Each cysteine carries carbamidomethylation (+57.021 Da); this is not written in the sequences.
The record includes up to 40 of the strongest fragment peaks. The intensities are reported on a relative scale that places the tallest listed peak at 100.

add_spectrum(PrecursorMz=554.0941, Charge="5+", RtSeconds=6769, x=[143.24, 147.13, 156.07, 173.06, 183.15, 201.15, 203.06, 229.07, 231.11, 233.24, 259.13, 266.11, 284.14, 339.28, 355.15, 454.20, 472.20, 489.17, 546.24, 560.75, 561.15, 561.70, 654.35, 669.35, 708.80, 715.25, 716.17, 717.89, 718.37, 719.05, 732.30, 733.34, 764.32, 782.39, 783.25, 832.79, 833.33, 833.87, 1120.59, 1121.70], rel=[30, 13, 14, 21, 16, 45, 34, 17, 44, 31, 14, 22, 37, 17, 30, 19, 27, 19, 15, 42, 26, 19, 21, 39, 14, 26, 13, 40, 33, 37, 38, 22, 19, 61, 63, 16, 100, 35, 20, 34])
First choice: IFNNGADLSGITEENAPLKLSQAVHK (prob. 90%)
Precursor mass error: -0.2 ppm | Share of listed intensity explained: 51% | Cleavages seen: 11 of 25 | Precursor neutral mass: 2765.434 Da | Residues the ladder does not order: I1-N4, A6-D7, L8-I11, T12-E13, E14-A16, P17-K19, S21-Q22, A23-V24
Annotated peaks: 147.13 y1, 233.24 a2, 266.11 y2-H2O, 284.14 y2, 454.20 y4, 472.20 b4-NH3, 489.17 b4, 546.24 b5, 560.75 y10^2+, 669.35 y6, 715.25 b7-NH3, 716.17 b7-NH3 isotope, 717.89 y13^2+, 732.30 b7, 733.34 b7 isotope, 764.32 y7-H2O, 782.39 y7, 833.33 y15^2+, 1120.59 y10

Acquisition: The sample derives from Mus musculus. The proteins had been digested by trypsin. Expect fragment mass errors of up to 0.5 m/z.